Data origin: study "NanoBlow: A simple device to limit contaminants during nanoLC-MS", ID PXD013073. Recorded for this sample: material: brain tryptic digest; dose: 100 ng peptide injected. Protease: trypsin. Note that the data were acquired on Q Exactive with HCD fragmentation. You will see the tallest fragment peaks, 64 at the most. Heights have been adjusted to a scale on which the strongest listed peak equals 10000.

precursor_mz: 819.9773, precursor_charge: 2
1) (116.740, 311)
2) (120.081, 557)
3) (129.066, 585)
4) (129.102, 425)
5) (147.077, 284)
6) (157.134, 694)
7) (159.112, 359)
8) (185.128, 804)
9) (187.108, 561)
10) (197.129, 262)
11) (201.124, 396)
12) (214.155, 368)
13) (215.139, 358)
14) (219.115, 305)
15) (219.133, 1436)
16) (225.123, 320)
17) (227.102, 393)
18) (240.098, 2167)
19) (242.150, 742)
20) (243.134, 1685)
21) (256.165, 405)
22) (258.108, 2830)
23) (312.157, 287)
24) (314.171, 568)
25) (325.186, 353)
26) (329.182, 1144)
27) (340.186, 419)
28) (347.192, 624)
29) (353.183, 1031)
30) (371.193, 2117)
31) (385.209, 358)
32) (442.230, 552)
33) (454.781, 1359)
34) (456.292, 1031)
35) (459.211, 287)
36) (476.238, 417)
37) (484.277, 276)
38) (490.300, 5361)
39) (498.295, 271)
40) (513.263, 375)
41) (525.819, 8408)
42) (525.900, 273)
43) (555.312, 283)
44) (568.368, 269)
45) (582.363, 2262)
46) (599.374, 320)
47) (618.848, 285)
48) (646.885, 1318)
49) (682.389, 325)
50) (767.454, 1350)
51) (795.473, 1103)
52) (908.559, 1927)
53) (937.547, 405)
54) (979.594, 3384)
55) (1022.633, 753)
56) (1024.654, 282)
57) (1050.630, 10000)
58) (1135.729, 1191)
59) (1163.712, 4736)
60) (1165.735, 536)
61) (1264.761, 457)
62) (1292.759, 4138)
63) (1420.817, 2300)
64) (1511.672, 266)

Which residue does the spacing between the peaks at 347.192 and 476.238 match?
A gap of 129.046 fits glutamate (E), residue mass 129.043.

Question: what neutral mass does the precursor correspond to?
Neutral mass: 1637.940 Da; formula: (m/z − 1.00728) × 2.

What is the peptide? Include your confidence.
SVLRPELLAAIEQLS (confidence 99%)

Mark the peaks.
219.133 y2
347.192 y3
476.238 y4
187.108 b2
456.292 b4
682.389 b6
795.473 b7
908.559 b8
454.781 b8(2+)
979.594 b9
490.300 b9(2+)
1050.630 b10
525.819 b10(2+)
1163.712 b11
582.363 b11(2+)
1292.759 b12
646.885 b12(2+)
1420.817 b13
767.454 b14(2+)
201.124 y2-18
329.182 y3-18
459.211 y4-17
159.112 a2
1022.633 a10
1264.761 a12
157.134 int(LA-28)
185.128 int(LA)
214.155 int(QL-28)
215.139 int(EL-28)
225.123 int(EL-18)
227.102 int(PE)
240.098 int(EQ-18)
242.150 int(QL)
243.134 int(EL)
256.165 int(LAA)
258.108 int(EQ)
314.171 int(AIE)
340.186 int(PEL)
353.183 int(IEQ-18)
371.193 int(IEQ)
385.209 int(AAIE)
442.230 int(AIEQ)
484.277 int(IEQL)

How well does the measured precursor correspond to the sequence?
m/z calculated: 819.9749. Resulting error: +2.9 ppm.

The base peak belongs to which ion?
Ion b10 is the peak at m/z 1050.630: the first 10 residues (SVLRPELLAA), charge 1+.